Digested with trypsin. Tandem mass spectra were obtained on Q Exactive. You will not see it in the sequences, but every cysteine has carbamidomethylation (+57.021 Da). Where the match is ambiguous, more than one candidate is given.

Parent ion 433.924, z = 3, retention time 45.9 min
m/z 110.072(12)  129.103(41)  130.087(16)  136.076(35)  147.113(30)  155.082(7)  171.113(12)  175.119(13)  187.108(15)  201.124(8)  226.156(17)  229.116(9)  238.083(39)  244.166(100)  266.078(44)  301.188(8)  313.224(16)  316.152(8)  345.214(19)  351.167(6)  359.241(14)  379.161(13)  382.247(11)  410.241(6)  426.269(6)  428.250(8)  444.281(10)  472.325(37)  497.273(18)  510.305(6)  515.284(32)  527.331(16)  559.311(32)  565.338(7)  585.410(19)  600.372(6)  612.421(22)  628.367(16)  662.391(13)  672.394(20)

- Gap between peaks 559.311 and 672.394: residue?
  The spacing comes out at 113.083. That corresponds to leucine or isoleucine (L/I), residue mass 113.084.

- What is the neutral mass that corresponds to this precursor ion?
  1298.750 Da, where the mass equals 3 times (m/z − 1.00728).

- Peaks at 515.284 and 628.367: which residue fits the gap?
  Spacing 113.083 -> leucine or isoleucine (L/I), residue mass 113.084.

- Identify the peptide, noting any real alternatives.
  KAIDSILDVTPK
Match probability: 99%
Competing matches: none close

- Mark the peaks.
  m/z 147.11: y1 +K
m/z 244.17: y2 +P
m/z 345.21: y3 +T
m/z 444.28: y4 +V
m/z 559.31: y5 +D
m/z 672.39: y6 +L
m/z 313.22: b3 +KAI
m/z 428.25: b4 +D
m/z 515.28: b5 +S
m/z 628.37: b6 +I
m/z 129.10: y1-18
m/z 130.09: y1-17
m/z 226.16: y2-18
m/z 426.27: y4-18
m/z 410.24: b4-18
m/z 497.27: b5-18
m/z 600.37: a6
m/z 201.12: int(SI)
m/z 316.15: int(IDS)

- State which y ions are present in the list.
  y1, y2, y3, y4, y5 and y6.

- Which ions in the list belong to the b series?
  b3, b4, b5 and b6.

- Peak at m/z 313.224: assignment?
  At m/z 313.224 the ion is b3, which denotes the first 3 residues (KAI), charge 1+.